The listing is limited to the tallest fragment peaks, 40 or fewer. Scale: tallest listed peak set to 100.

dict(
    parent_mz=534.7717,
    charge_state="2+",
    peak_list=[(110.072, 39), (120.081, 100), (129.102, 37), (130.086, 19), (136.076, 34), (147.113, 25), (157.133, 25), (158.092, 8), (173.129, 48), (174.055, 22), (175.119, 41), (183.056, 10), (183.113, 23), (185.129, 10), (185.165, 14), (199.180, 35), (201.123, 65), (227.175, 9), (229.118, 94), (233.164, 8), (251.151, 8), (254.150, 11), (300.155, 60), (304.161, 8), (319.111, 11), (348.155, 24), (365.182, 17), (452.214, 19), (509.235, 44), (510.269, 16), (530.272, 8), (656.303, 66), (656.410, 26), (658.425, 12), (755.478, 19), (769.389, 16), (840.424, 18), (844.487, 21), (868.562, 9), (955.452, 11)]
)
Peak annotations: 147.113 = y1, 365.182 = y2, 452.214 = y3, 509.235 = y4, 656.303 = y5, 769.389 = y6, 840.424 = y7, 955.452 = y8, 229.118 = b2, 300.155 = b3, 129.102 = y1-H2O, 130.086 = y1-NH3, 348.155 = y2-NH3, 201.123 = a2, 157.133 = AL-CO internal, 185.129 = AL internal, 120.081 = F immonium
Match: LDALFGSW(+31.99)K 0.90
Elemental formula: C50H73N11O15 | Precursor mass error: +0.1 ppm | Intensity explained: 60% | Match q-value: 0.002 | Measured neutral mass: 1067.529 Da | Order not shown by the fragments: none

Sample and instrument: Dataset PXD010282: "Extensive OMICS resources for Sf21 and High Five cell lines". Species in the dataset: Spodoptera frugiperda and Trichoplusia ni. Recorded for this sample: strain: Sf21; material: cells; extract: tryptic peptides, high pH reversed-phase prefractionated; method: MaxQuant Andromeda peak list, HCD FTMS. The digestion used trypsin. Multiply charged fragments may be listed at their singly charged m/z, since the data were charge-deconvoluted.